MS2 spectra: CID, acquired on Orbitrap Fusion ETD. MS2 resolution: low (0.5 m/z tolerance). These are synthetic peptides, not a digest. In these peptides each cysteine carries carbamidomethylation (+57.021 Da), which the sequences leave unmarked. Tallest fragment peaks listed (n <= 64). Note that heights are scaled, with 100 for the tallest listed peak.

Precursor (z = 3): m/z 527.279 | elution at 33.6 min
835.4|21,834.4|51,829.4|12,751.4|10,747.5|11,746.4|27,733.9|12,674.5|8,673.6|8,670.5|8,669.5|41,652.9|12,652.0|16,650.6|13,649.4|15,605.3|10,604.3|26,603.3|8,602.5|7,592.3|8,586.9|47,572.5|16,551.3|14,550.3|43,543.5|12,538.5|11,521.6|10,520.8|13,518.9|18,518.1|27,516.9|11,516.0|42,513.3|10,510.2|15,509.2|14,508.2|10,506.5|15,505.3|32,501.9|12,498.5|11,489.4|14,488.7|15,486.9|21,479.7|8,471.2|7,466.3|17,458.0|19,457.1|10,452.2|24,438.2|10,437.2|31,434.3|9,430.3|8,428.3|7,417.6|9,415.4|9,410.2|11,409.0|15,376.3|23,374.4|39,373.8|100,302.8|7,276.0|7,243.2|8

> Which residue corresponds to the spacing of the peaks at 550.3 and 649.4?
It works out to 99.1, which fits valine (V) (residue mass 99.1).

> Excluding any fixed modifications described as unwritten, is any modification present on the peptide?
No.

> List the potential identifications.
  IESKSMSAPVIFDR (confidence 0.99)

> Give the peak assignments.
243.2 (b2), 417.6 (b8++ or y11+++), 430.3 (a4), 437.2 (y3), 438.2 (y3 13C), 466.3 (b9++), 516.0 (b10++), 550.3 (y4), 551.3 (y4 13C), 572.5 (b11++), 649.4 (y5), 669.5 (y12++), 733.9 (y13++), 746.4 (y6), 747.5 (y6 13C), 834.4 (b8), 835.4 (b8 13C)